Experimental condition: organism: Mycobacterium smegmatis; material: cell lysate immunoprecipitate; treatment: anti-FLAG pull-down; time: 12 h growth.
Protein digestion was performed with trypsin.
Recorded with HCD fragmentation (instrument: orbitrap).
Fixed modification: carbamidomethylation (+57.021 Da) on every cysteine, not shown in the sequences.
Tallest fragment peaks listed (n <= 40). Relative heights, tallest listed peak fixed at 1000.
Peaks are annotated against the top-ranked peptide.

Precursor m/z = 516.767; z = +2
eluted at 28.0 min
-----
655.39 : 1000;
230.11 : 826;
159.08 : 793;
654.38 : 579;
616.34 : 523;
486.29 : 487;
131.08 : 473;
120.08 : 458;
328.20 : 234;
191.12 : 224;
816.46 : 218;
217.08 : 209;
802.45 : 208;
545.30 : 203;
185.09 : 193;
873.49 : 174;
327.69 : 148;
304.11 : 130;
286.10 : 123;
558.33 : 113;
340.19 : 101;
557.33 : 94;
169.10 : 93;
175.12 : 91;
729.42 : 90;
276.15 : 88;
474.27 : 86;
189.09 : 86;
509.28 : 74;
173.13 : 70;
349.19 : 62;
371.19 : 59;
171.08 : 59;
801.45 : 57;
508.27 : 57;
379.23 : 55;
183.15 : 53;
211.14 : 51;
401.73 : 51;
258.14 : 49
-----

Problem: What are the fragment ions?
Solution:
mz,ion
175.12,y1
474.27,y4
545.30,y5
616.34,y6
729.42,y7
816.46,y8
217.08,b2
304.11,b3
286.10,b3-18
189.09,a2
371.19,internal-AALD

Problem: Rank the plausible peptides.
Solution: TDSIAAALDR, 90%

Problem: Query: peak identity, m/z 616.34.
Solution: Peak m/z 616.34 -> y6: the last 6 residues (AAALDR), charge 1+.

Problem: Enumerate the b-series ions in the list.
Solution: b2 and b3.

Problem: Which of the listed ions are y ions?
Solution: y1, y4, y5, y6, y7 and y8.

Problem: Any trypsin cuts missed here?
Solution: None present.